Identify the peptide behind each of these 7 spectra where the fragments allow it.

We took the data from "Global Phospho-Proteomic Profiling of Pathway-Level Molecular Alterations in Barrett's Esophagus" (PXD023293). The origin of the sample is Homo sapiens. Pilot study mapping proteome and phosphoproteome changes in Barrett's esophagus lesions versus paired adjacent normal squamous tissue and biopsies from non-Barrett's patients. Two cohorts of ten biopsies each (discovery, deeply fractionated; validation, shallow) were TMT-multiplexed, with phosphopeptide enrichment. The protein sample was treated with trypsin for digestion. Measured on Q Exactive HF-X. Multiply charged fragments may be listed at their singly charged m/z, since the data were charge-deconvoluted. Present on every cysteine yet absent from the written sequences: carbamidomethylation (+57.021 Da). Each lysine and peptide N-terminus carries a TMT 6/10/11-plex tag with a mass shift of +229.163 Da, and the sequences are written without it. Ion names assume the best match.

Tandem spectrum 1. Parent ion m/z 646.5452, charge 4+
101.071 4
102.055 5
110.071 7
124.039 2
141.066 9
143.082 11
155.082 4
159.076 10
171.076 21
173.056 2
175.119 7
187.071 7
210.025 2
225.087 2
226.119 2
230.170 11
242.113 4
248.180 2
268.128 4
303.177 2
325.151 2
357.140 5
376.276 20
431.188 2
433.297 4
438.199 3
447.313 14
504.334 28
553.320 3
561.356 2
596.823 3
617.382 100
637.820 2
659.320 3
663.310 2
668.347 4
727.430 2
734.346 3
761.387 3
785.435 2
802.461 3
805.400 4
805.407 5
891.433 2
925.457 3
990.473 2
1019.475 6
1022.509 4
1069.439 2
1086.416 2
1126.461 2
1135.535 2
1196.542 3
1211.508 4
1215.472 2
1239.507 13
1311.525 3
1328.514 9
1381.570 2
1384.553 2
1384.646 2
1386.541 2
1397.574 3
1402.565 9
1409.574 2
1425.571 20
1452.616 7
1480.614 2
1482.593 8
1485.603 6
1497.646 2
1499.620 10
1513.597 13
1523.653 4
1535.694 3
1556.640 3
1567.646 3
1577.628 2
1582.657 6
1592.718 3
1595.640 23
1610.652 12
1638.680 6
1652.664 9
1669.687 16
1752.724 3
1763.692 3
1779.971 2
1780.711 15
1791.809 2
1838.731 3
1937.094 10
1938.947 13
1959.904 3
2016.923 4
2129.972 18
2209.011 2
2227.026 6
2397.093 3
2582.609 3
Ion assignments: no ion series assigned
Proposed sequence: no reliable match
Neutral mass: 2582.152 Da

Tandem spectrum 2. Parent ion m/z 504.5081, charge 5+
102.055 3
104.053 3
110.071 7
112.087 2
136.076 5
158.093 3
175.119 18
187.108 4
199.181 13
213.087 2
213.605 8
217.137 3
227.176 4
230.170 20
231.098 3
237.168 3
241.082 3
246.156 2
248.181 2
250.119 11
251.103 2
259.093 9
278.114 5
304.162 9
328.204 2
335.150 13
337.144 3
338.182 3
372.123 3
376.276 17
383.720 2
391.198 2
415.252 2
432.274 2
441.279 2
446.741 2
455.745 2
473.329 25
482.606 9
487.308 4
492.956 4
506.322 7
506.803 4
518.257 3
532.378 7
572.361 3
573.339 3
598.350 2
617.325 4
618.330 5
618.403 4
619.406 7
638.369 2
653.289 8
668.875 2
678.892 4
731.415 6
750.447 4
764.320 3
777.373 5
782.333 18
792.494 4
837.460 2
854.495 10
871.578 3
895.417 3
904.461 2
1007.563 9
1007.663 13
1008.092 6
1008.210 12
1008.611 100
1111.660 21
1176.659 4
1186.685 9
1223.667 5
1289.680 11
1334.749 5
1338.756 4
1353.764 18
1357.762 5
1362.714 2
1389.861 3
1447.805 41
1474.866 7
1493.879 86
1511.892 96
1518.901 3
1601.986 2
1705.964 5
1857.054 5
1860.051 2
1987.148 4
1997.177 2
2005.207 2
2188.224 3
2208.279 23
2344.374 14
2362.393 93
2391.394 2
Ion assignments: no ion series assigned
Proposed sequence: no confident match
Neutral mass: 2517.504 Da

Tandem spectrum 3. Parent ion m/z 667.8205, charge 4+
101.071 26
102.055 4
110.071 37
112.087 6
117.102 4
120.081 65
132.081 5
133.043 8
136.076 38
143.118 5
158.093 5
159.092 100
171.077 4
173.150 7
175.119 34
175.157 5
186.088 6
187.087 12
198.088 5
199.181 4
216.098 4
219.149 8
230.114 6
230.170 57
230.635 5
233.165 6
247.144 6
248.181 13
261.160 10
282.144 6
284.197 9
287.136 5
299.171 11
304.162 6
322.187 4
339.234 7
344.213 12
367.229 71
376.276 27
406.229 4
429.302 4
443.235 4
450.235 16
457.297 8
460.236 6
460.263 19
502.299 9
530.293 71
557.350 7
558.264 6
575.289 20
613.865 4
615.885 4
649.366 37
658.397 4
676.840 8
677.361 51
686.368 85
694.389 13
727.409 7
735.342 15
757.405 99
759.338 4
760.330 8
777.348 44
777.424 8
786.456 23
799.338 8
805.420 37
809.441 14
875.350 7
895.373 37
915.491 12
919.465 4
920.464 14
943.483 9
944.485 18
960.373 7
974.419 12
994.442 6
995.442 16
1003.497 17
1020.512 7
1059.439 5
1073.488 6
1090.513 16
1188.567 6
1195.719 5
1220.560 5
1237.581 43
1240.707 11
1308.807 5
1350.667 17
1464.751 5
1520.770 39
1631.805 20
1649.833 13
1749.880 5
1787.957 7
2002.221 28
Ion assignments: no ion series assigned
Proposed sequence: unidentified
Neutral mass: 2667.253 Da

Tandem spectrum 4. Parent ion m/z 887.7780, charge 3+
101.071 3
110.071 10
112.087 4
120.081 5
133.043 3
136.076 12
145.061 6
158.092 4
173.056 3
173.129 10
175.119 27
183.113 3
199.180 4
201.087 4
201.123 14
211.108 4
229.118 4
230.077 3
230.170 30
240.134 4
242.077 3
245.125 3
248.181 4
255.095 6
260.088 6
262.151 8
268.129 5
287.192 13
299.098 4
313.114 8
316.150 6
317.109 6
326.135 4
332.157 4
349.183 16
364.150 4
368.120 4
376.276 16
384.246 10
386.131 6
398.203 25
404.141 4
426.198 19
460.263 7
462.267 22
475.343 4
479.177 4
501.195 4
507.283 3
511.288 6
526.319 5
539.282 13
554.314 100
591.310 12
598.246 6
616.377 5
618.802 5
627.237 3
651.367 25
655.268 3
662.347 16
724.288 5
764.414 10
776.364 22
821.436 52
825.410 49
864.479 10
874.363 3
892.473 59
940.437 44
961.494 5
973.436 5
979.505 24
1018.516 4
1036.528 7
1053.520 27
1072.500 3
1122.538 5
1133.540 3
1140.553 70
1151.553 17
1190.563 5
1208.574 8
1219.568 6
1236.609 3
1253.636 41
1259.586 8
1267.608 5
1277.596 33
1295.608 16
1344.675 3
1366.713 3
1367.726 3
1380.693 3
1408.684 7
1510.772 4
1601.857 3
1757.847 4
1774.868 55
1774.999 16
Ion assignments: no ion series assigned
Proposed sequence: no peptide assigned
Neutral mass: 2660.312 Da

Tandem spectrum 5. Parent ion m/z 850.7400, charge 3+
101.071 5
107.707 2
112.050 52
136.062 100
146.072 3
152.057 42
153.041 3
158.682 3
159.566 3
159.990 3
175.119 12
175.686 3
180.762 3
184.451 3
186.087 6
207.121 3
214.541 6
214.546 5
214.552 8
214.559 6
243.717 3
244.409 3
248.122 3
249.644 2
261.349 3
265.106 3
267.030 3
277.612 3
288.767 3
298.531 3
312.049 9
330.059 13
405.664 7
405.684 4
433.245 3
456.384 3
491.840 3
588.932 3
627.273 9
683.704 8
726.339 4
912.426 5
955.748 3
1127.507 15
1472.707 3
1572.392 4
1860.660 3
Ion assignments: no ion series assigned
Proposed sequence: no reliable match
Neutral mass: 2549.198 Da

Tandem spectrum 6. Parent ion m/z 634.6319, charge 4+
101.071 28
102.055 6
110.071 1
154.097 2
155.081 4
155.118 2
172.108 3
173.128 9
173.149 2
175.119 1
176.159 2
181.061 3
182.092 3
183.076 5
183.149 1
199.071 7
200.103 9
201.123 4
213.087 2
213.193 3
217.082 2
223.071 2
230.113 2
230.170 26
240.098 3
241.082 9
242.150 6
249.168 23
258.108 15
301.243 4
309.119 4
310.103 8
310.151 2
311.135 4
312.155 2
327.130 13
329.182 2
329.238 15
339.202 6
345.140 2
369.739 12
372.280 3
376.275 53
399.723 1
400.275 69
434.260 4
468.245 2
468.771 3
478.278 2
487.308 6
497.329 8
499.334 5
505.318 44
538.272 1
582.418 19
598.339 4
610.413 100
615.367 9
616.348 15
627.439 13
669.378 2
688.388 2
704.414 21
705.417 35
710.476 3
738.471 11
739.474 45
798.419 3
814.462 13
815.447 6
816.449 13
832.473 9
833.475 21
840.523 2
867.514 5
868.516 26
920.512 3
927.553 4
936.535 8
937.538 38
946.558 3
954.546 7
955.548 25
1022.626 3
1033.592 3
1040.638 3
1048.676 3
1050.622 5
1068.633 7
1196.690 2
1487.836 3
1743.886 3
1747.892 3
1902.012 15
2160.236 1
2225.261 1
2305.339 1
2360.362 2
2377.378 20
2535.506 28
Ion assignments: no ion series assigned
Proposed sequence: unknown
Neutral mass: 2534.498 Da

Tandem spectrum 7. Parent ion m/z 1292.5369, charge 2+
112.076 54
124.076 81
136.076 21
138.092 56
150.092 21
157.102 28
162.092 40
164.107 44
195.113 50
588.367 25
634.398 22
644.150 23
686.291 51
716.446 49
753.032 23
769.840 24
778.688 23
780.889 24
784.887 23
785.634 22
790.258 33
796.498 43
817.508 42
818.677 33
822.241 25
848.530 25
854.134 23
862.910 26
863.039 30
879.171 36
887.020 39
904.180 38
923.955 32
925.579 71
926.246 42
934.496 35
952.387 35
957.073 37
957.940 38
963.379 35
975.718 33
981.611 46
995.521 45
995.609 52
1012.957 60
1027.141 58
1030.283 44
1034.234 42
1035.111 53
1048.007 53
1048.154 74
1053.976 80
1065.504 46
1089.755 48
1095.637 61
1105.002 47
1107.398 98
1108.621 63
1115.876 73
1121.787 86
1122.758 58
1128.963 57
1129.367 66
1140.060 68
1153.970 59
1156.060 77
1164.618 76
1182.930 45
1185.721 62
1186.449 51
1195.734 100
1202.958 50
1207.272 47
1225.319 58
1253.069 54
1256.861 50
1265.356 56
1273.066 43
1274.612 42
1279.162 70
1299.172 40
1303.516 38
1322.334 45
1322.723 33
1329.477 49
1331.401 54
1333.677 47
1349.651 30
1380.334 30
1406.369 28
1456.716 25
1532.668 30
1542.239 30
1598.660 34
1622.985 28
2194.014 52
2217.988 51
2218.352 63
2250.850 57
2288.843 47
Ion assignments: no ion series assigned
Proposed sequence: unassigned
Neutral mass: 2583.059 Da